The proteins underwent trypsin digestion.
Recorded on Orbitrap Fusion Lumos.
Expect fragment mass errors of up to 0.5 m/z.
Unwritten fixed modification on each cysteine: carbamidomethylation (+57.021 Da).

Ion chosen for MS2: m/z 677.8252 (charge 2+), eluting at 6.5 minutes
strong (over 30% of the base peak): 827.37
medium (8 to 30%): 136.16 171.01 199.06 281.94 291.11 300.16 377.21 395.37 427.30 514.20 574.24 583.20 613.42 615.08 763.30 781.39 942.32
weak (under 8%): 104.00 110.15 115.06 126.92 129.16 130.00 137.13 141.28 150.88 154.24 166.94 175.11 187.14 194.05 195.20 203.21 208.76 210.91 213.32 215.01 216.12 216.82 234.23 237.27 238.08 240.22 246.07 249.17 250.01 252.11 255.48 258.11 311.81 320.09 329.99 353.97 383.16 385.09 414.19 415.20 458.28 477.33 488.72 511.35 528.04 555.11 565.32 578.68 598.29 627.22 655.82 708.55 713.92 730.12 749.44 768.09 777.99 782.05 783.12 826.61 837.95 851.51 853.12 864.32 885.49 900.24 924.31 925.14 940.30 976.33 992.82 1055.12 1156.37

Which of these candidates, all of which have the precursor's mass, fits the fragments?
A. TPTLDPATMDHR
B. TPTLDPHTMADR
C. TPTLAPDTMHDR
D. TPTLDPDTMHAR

Choice D (TPTLDPDTMHAR). b and y ions matched in the spectrum: 14 for A, 12 for B, 10 for C and 17 for D.

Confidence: 99%
Identified fragments: 104.00 (imm. M), 110.15 (imm. H), 171.01 (a2), 175.11 (y1), 199.06 (b2), 246.07 (y2), 300.16 (b3), 383.16 (y3), 414.19 (y7++), 514.20 (y4), 598.29 (y5-NH3), 615.08 (y5), 627.22 (y11++), 827.37 (y7), 924.31 (y8-H2O), 925.14 (y8-H2O isotope), 942.32 (y8)